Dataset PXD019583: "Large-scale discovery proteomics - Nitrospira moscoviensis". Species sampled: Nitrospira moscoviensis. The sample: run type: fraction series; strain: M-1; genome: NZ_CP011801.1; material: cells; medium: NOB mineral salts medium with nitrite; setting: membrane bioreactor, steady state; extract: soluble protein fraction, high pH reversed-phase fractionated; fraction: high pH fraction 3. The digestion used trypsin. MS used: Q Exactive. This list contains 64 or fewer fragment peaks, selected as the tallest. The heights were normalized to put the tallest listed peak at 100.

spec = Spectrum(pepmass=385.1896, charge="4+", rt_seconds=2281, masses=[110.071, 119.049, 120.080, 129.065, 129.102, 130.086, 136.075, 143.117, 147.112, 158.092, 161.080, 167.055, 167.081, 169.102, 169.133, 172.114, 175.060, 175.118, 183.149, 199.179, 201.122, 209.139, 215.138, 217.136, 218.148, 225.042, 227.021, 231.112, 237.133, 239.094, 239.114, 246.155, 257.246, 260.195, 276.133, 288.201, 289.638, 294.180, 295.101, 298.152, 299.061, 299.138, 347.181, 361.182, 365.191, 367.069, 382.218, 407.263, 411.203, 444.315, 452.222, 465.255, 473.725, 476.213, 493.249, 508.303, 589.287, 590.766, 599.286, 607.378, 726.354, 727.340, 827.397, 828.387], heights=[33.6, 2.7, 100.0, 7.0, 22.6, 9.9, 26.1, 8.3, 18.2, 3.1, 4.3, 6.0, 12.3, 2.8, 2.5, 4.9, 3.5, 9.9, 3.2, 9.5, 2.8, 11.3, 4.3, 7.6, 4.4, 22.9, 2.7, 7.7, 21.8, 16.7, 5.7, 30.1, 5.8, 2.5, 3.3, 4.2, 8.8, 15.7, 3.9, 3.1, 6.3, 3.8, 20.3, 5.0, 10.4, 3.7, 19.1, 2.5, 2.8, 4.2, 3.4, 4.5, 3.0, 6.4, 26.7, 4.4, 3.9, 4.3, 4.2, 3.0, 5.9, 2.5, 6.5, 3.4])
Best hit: MLIDTHTHLDDAR
Confidence in the match: very high
Mods: none; Formula: C64H104N20O22S; Theoretical neutral mass: 1536.7355 Da; Intensity explained: 19%; Bonds covered: 8 of 12; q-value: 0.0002; Precursor neutral mass: 1536.729 Da; Order taken from the database: M1-I3, D4-H6
Peak identities:
110.071	imm H
158.092	y1-NH3
175.118	y1
217.136	a2
246.155	y2
361.182	y3
473.725	y8-H2O²⁺
476.213	y4
589.287	y5
590.766	y10²⁺
726.354	y6
827.397	y7